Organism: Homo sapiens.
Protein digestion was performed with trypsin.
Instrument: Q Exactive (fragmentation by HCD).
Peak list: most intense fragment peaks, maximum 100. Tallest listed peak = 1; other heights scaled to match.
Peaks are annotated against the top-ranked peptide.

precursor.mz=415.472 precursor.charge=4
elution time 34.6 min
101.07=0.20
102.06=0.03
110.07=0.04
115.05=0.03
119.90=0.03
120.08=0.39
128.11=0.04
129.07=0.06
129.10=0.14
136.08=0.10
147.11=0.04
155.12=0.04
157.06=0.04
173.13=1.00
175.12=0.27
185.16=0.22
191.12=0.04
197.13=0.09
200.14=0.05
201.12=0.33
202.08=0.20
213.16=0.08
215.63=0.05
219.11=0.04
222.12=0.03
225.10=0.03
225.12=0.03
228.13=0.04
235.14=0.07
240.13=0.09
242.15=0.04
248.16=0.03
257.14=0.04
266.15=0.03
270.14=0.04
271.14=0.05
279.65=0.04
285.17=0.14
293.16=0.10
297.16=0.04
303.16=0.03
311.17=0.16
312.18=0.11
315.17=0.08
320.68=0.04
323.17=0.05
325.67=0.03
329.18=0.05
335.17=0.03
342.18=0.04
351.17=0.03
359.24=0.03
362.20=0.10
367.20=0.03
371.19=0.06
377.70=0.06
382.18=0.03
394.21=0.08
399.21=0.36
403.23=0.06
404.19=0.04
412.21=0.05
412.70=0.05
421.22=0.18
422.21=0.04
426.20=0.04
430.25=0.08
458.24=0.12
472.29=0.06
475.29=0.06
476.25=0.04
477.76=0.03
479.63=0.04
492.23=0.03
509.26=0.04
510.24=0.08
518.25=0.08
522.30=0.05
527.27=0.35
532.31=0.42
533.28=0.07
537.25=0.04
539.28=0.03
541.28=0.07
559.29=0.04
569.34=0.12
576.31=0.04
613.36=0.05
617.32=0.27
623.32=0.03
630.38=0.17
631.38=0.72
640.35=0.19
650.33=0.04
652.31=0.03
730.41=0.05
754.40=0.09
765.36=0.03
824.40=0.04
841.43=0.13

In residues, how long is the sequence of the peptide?
It contains 14 residues.

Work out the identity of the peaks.
175.12	y1
312.18	y2
399.21	y3
527.27	y4
640.35	y5
320.68	y5^2
754.40	y6
377.70	y6^2
841.43	y7
421.22	y7^2
477.76	y8^2
329.18	b3
476.25	b4
382.18	y3-NH3
509.26	y4-H2O
510.24	y4-NH3
623.32	y5-NH3
824.40	y7-NH3
412.21	y7-H2O^2
412.70	y7-NH3^2
533.28	y9-NH3^2
240.13	b2-H2O
311.17	b3-H2O
458.24	b4-H2O
559.29	b5-H2O
102.06	a1
297.16	internal LSN-H2O
315.17	internal LSN
101.07	Imm-Q
110.07	Imm-H
120.08	Imm-F

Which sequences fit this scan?
EKAFTQLSNLQSHR
Est. probability: 0.99

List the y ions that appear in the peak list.
y1, y2, y3, y4, y5, y6, y7 and y8.

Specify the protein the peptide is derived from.
Zinc finger protein 384 (ZNF384, Q8TF68), residues 381 to 394.

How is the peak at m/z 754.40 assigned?
m/z 754.40 is identified as y6, representing the last 6 residues (NLQSHR), charge 1+.

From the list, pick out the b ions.
b3 and b4.